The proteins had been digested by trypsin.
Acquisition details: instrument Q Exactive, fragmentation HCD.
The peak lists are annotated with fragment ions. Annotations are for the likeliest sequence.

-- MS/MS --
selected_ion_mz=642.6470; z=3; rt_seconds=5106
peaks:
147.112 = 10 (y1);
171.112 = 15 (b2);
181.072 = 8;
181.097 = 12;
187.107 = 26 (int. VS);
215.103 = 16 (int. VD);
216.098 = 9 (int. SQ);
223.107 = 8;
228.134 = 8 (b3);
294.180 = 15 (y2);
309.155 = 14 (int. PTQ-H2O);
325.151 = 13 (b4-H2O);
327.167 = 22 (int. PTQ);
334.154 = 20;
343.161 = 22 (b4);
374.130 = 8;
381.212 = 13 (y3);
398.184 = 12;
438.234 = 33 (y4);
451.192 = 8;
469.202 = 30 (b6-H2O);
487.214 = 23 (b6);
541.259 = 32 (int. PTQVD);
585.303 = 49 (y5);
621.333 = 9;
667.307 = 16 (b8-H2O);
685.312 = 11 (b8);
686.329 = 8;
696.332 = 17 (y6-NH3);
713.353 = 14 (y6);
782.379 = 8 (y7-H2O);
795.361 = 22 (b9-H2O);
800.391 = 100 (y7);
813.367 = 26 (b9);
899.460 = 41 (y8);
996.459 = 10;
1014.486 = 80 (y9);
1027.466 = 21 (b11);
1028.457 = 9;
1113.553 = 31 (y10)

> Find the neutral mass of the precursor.
That works out to 1924.919 Da: (m/z − 1.00728) × 3.

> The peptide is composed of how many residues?
Residues: 19.

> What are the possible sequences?
1. LGGDGSPTQVDVSQFGSFK (prob. 99%)

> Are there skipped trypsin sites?
Count: 0.

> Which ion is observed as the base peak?
Peak m/z 800.391 -> y7: the last 7 residues (SQFGSFK), charge 1+.